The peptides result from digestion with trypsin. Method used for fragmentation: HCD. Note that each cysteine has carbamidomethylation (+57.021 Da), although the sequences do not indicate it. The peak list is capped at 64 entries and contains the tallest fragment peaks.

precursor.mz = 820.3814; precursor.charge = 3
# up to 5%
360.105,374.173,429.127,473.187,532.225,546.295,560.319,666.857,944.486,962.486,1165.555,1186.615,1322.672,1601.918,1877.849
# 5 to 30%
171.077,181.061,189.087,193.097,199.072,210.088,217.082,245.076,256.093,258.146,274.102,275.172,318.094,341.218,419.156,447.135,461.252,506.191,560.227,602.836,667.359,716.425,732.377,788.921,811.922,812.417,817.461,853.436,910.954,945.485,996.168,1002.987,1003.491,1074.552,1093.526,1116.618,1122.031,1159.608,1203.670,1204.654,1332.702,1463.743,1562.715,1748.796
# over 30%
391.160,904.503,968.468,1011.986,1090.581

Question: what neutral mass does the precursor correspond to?
That works out to 2458.122 Da: (m/z − 1.00728) × 3.

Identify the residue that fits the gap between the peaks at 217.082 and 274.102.
gap=57.020; residue=glycine (G); residue mass=57.021

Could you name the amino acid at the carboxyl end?
K (lysine).

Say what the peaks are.
y2 +QK 275.172, y3 +W 461.252, y4 +V 560.319, y5 +R 716.425, y6 +T 817.461, y7 +S 904.503, y8 +W 1090.581, y9 +L 1203.670, y10 +E 1332.702, y10 2+ 666.857, y11 +M 1463.743, y11 2+ 732.377, y12 2+ +I 788.921, y13 2+ +E 853.436, y14 2+ +D 910.954, y15 2+ +D 968.468, y16 2+ +S 1011.986, y17 2+ +Y 1093.526, y18 2+ +G 1122.031, y19 2+ +S 1165.555, b2 +ES 217.082, b3 +G 274.102, y2-NH3 258.146, y16-H2O 2+ 1002.987, b2-H2O 199.072, b3-H2O 256.093, b4-H2O 419.156, b5-H2O 506.191, a2 189.087, int. DE 245.076, int. SDD 318.094, int. DDE 360.105, int. EIM 374.173, int. SDDE 447.135, int. DDEI 473.187, y16-H2O 2+ isotope 1003.491

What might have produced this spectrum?
1) ESGYSDDEIMELWSTRVWQK - 99%

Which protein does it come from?
Pogo transposable element with ZNF domain (POGZ, Q7Z3K3), residues 1196 to 1215.

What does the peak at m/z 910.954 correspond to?
m/z 910.954, ion y14 2+, the last 14 residues (DEIMELWSTRVWQK), charge 2+.

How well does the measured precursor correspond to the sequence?
The calculated m/z equals 820.3776; accordingly, the error equals +4.6 ppm.